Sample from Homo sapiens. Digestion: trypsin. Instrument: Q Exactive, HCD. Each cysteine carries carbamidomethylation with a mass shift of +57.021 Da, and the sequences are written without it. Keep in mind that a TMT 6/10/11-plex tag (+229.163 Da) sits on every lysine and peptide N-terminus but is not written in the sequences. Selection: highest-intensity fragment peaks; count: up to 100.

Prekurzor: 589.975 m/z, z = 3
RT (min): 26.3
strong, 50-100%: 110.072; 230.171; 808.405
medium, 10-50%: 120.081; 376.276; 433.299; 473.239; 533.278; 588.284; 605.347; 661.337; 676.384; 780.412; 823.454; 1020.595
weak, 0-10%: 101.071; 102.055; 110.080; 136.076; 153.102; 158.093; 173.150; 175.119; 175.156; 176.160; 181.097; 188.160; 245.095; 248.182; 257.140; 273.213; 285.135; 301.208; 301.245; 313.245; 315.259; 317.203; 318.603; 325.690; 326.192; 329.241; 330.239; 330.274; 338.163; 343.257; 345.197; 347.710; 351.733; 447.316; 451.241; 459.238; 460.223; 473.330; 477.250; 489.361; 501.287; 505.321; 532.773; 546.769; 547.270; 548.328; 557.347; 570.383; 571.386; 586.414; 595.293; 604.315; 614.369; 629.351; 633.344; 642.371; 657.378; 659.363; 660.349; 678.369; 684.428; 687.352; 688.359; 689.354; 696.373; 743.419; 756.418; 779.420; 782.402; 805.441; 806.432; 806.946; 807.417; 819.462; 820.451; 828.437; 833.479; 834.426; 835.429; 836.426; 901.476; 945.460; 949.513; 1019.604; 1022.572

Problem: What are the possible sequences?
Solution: STDAGFHFAGDGK (confidence 99%)

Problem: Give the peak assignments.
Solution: 110.072 is immonium H, 230.171 is tag ion, 808.405 is b6, 661.337 is b5, 120.081 is immonium F, 376.276 is y1, 780.412 is a6, 676.384 is y5, 433.299 is y2, 533.278 is b3, 605.347 is y4, 823.454 is y6, 473.239 is b7++, 604.315 is b4, 257.140 is int(FH-CO), 548.328 is y3, 317.203 is b1, 659.363 is y5-NH3, 285.135 is int(FH), 806.432 is y6-NH3, 633.344 is a5, 547.270 is b8++ isotope, 546.769 is b8++, 945.460 is b7, 805.441 is y6-H2O

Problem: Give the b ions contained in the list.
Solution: b1, b3, b4, b5, b6, b7 and b8.